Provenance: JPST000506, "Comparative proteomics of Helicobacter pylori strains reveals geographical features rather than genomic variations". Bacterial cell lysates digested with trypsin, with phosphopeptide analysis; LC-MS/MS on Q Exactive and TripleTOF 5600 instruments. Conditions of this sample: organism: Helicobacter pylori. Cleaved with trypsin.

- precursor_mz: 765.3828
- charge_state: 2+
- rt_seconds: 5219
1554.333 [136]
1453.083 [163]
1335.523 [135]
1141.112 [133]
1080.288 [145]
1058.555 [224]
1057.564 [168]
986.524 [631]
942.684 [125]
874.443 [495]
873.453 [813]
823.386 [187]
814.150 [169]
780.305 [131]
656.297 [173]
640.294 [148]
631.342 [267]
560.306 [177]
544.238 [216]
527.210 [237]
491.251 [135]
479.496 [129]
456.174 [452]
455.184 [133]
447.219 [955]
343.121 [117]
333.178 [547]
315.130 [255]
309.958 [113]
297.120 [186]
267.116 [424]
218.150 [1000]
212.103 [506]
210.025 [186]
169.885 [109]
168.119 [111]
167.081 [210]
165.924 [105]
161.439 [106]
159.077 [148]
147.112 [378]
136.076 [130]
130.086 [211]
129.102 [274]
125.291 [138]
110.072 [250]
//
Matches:
- ASAENALNQAIDNAK | 98%
Modified residues: none
Formula: C62H104N20O25
Calculated monoisotopic mass: 1528.7481 Da
Error: +1.9 ppm
Intensity explained: 59%
Backbone bonds with an ion: 9 of 14
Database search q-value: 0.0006
Neutral mass: 1528.751 Da
Fragment matches: 129.102 y1-H2O, 130.086 y1-NH3, 147.112 y1, 159.077 b2, 212.103 b3-H2O, 218.150 y2, 297.120 int AEN-H2O, 315.130 int AEN, 447.219 y4, 455.184 b5-H2O, 456.174 b5-NH3, 527.210 b6-NH3, 544.238 b6, 560.306 y5, 631.342 y6, 640.294 b7-NH3, 873.453 y8, 986.524 y9, 1057.564 y10